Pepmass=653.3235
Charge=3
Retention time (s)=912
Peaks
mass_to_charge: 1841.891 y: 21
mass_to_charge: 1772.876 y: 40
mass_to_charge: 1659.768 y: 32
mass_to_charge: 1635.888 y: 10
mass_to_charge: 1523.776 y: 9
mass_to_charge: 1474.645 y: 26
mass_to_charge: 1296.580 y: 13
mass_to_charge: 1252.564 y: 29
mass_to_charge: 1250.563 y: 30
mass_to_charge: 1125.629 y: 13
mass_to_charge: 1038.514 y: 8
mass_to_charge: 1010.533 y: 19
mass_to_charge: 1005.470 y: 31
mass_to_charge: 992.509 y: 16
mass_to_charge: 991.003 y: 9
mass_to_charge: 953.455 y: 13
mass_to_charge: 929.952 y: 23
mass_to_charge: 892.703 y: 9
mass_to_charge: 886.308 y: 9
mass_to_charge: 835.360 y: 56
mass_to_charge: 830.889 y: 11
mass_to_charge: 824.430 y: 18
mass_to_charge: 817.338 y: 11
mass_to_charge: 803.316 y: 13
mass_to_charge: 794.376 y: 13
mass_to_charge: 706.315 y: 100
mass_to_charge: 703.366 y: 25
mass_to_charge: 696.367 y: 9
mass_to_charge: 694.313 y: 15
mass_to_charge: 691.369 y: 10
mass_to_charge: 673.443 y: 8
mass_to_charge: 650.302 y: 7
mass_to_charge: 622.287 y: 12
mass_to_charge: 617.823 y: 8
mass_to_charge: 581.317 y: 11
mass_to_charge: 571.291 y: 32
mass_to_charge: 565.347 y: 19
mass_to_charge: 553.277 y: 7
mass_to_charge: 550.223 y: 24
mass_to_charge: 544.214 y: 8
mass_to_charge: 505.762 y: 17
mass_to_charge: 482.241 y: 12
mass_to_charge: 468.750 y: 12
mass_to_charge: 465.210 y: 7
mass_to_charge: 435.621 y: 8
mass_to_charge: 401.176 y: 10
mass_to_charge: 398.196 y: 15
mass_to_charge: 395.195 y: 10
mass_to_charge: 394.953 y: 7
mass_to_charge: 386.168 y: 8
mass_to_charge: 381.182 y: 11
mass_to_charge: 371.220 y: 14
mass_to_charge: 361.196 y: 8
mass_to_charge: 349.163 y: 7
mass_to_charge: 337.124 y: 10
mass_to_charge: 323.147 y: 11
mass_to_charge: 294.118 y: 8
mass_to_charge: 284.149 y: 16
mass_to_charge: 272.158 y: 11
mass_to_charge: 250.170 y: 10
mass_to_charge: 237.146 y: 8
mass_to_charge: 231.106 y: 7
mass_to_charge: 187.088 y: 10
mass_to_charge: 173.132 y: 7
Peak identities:
mz,ion
550.223,y4
706.315,y6 +GV
835.360,y7 +E
1005.470,y9 +GI
1250.563,y12 +SGT
694.313,y13^2 +H
1474.645,y14 +S
794.376,y15^2 +L
929.952,y18^2 +SIA
1010.533,b11
505.762,b11^2
401.176,y3-18
817.338,y7-18
1841.891,y18-17
992.509,b11-18
617.823,b13-18^2
272.158,SIA internal
Assignment: VSIALSHSGTGIEGVMEDR
Confidence: 99%
Mods: none; Formula: C81H136N24O30S; Monoisotopic mass: 1956.9575 Da; Intensity explained: 42%; Bond coverage: 10 of 18; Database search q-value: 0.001; Neutral mass: 1956.949 Da

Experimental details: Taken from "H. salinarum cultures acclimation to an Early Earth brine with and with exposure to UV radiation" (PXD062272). Sample: Halobacterium salinarum NRC-1. The sample: strain: NRC-1; material: cell envelope extract; extract: cell envelope proteins, tryptic digest. Proteolysis: trypsin. Mass spectrometer: maXis.